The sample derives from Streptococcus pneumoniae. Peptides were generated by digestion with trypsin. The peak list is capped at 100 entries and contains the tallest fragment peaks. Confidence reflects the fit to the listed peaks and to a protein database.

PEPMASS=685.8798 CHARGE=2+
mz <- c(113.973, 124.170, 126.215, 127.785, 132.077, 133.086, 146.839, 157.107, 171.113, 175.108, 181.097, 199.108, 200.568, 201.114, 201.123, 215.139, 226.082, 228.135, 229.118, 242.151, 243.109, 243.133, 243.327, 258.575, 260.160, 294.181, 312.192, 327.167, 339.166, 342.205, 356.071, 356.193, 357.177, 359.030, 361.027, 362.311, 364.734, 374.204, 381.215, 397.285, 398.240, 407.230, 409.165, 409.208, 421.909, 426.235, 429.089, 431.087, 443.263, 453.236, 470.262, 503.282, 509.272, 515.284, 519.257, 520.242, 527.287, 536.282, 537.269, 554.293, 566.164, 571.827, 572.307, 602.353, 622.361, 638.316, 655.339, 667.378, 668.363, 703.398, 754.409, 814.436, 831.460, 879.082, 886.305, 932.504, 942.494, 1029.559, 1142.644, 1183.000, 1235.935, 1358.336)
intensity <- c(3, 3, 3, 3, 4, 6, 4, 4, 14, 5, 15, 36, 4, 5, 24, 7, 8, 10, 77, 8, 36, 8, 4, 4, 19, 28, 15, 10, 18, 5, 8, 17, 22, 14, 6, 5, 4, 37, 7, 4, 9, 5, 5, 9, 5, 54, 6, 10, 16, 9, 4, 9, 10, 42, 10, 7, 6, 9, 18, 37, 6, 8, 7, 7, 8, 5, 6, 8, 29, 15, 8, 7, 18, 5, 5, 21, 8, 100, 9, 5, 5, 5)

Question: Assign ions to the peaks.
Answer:
201.123  a(2)
229.118  b(2)
294.181  int(IPT-H2O)
312.192  int(IPT)
327.167  int(PTQ)
339.166  int(QVE-H2O)
342.205  b(3)
357.177  int(QVE)
407.230  y(7)-H2O++
503.282  y(4)
515.284  y(9)++
527.287  int(PTQTV)
571.827  y(10)++
602.353  y(5)
655.339  int(PTQTVQ)
668.363  b(6)
703.398  y(6)
814.436  y(7)-NH3
831.460  y(7)
932.504  y(8)
1029.559  y(9)
1142.644  y(10)

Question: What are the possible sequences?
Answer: VEIPTQTVQVEK
Match probability: 0.99

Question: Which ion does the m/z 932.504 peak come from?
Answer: The ion y(8) accounts for m/z 932.504: the last 8 residues (TQTVQVEK), charge 1+.